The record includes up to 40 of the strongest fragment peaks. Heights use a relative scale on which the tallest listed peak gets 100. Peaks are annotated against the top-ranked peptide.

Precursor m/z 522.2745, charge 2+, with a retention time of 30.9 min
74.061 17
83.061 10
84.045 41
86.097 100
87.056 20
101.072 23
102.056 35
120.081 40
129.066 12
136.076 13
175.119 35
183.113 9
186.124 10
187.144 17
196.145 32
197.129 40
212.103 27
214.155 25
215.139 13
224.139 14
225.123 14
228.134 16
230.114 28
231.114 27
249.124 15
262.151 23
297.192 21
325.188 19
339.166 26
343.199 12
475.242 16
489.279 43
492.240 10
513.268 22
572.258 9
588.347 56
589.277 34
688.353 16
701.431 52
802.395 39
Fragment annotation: {"175.119": "y1", "475.242": "y3", "688.353": "y5", "802.395": "y6", "572.258": "y4-NH3", "224.139": "b2-H2O", "225.123": "b2-NH3", "339.166": "b3-NH3", "101.072": "a1", "214.155": "a2", "513.268": "prec-H2O++", "84.045": "immonium Q-NH3", "86.097": "immonium L/I", "87.056": "immonium N"}
Assignment: QLNVNWNR
Certainty: 99%
Molecular formula: C45H70N16O13; Monoisotopic mass: 1042.5308 Da; Precursor mass error: +3.5 ppm; Bonds covered: 4 of 7; Observed mass: 1042.534 Da
Probably co-isolated: GATIIVGTVGR [z=2] - b2 129.066, b3 230.114, b4 343.199, y5 489.279, y6 588.347, y7 701.431

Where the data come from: For digestion, trypsin was used. Spectra were acquired by HCD fragmentation.